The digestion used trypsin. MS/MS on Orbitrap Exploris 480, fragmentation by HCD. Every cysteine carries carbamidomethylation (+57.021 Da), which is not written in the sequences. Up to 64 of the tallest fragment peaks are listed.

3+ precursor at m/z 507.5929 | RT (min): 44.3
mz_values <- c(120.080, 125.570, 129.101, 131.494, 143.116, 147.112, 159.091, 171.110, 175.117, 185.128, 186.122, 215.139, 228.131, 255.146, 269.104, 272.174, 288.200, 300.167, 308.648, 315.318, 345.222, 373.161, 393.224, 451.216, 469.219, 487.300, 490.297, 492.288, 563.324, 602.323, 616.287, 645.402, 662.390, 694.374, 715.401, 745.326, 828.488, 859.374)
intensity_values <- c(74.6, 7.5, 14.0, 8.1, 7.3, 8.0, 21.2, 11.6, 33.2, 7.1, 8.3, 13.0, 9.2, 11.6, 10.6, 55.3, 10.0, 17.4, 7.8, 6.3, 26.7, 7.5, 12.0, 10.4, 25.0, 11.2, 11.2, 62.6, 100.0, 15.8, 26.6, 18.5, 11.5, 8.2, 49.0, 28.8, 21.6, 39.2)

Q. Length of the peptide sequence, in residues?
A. 13 amino acid residues.

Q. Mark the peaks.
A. y1 (175.117); y2 (288.200); y3 (345.222); y4 (492.288); y5 (563.324); y6 (662.390); b2 (269.104); b4 (469.219); b5 (616.287); b5++ (308.648); b6 (745.326); b7 (859.374); internal VA-CO (143.116); internal VA (171.110); Imm-F (120.080)

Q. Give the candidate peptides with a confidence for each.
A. {"HMTVFENVAFGLR": 0.99}